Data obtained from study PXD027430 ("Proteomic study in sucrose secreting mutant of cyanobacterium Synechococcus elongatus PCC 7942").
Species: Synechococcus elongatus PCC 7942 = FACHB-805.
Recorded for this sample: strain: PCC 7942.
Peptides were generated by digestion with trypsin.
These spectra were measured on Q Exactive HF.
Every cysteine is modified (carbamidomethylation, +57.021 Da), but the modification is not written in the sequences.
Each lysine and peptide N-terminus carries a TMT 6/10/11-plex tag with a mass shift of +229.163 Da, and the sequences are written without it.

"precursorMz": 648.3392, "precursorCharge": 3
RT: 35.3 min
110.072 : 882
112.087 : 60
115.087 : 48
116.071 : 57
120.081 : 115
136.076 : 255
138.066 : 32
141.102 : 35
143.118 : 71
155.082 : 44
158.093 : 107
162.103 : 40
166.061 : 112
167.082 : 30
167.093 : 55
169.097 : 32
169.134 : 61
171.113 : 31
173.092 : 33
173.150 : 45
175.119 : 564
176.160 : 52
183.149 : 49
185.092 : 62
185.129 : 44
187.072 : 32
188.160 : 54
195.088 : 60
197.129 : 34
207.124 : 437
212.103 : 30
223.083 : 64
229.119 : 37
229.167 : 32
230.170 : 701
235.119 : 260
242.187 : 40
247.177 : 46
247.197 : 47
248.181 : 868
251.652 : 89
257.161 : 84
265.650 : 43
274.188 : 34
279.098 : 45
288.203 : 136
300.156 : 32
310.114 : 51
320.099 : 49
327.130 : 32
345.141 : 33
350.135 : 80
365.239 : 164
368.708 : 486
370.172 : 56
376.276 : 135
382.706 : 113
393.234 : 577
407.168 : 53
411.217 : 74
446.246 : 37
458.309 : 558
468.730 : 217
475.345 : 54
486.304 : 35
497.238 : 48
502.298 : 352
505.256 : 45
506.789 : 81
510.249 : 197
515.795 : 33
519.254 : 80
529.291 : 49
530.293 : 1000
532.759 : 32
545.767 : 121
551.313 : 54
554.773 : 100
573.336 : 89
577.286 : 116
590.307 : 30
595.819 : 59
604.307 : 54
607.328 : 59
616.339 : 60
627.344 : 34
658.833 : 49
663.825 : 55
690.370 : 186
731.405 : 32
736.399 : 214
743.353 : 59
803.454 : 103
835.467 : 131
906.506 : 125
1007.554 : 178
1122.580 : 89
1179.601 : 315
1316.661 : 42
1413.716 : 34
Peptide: YHPHGDTAVYDALVR
ID confidence: very high, 99%
Alternative assignments: nothing close
PTMs: only the fixed ones
Calculated monoisotopic mass: 1941.9900 Da
Precursor mass error: +3.0 ppm
Share of listed intensity explained: 69%
Cleavages seen: 13 of 14
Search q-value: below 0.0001
Protein match: DNA gyrase subunit A (gyrA, Q31RN3)
Position in protein: 76-90
Organism: Synechococcus elongatus
Residues whose order the peaks leave open: A12-L13
Ions assigned:
110.072: imm. H
112.087: imm. R-NH3
136.076: imm. Y
143.118: int. AV-CO
155.082: int. TA-H2O
158.093: y1-NH3
167.093: int. HG-CO
171.113: int. AV
173.092: int. TA
175.119: y1
185.129: int. AL
187.072: int. DA
195.088: int. HG
207.124: int. HP-CO
230.170: intact tag
235.119: int. HP
257.161: y2-NH3
265.650: b2(2+)
274.188: y2
279.098: int. YD
300.156: int. DAL
310.114: int. HGD
345.141: int. GDTA
350.135: int. YDA
365.239: a1
382.706: b4(2+)
393.234: b1
407.168: int. PHGD
411.217: b5(2+)
458.309: y4
468.730: b6(2+)
502.298: a2
510.249: b7-H2O(2+)
519.254: b7(2+)
530.293: b2
545.767: b8-H2O(2+)
554.773: b8(2+)
573.336: y5
590.307: y11(2+)
604.307: b9(2+)
627.344: b3
658.833: y12(2+)
736.399: y6
743.353: b11(2+)
835.467: y7
906.506: y8
1007.554: y9
1122.580: y10
1179.601: y11
1316.661: y12
1413.716: y13